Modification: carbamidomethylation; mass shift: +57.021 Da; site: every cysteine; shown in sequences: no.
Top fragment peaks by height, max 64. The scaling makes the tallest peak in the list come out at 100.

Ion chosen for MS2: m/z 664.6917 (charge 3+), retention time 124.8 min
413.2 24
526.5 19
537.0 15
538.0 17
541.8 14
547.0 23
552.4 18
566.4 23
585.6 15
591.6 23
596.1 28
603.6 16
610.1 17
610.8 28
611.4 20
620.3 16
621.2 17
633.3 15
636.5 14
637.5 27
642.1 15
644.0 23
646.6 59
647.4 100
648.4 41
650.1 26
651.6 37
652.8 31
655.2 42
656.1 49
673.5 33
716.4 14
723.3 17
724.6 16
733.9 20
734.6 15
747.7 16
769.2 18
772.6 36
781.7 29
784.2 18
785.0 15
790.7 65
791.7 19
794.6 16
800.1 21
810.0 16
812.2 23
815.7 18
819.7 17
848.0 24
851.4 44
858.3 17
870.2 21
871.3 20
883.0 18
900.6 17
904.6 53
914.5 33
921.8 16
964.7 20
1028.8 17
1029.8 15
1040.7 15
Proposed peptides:
- HVADTMPVIQQVFIDIR[+10.0083]	0.99
Chemical formula: C83[13C]6H144N20[15N]4O25S
Calculated mass: 1991.0538 Da
Error: -0.3 ppm
Share of listed intensity explained: 27%
Bonds covered: 9 of 16
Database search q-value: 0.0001
Protein match: Glutamate synthase, large subunit (gltB, A0A0H3KEH4)
Species: Staphylococcus aureus
Neutral mass: 1991.053 Da
Annotation:
ion	m/z
b14++	790.7
b16++	904.6
b8	851.4
b6	655.2
y6	772.6
y5	673.5
b11++	610.8
b15++	848.0
y3	413.2
b10++	547.0
b13++	733.9
y4	526.5
y7	900.6

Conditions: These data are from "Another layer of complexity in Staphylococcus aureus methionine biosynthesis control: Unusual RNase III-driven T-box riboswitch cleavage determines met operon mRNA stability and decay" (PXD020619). Sample from Staphylococcus aureus subsp. aureus str. Newman. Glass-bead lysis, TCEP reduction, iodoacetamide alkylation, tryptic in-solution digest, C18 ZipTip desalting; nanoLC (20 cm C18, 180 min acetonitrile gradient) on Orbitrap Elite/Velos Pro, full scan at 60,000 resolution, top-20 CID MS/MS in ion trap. Protein cleavage by trypsin. MS/MS fragmentation: CID. MS2 resolution: low (0.5 m/z tolerance).